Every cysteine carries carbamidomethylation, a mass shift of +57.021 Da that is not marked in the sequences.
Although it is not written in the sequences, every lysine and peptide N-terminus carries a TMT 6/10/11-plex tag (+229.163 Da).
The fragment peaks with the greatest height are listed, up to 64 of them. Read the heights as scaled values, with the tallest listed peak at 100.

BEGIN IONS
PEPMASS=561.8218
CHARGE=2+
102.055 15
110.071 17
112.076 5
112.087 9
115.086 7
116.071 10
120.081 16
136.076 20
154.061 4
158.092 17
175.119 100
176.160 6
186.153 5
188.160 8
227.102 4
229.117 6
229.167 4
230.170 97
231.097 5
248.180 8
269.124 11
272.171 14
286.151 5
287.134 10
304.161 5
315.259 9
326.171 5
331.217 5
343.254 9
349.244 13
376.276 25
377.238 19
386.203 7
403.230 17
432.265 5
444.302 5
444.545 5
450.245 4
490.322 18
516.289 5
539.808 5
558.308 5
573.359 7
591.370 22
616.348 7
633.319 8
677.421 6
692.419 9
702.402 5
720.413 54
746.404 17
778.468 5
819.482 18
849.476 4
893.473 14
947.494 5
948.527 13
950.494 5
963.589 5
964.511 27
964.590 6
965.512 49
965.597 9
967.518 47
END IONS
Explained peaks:
175.119  y1
304.161  y2
403.230  y3
633.319  y5
746.404  y6
377.238  b1
490.322  b2
591.370  b3
720.413  b4
819.482  b5
948.527  b6
158.092  y1-NH3
286.151  y2-H2O
287.134  y2-NH3
386.203  y3-NH3
573.359  b3-H2O
702.402  b4-H2O
349.244  a1
692.419  a4
229.117  int EV
231.097  int TE
102.055  Imm-E
112.087  Imm-R-NH3
120.081  Imm-F
230.170  cleaved tag
Best candidate: FLTEVER [very high]
Elemental formula: C48[13C]4H84N11[15N]O15
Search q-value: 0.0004
Measured neutral mass: 1121.629 Da

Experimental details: The sample originates from Rattus norvegicus. The sample: strain: INS-1E; material: cell lysate; medium: Krebs-Ringer bicarbonate HEPES buffer; multiplexed conditions: high glucose 16.7 mM and low glucose 2.5 mM at 5, 30 and 60 min. Enzymatic digestion was performed using trypsin. Spectra from LTQ Orbitrap Elite.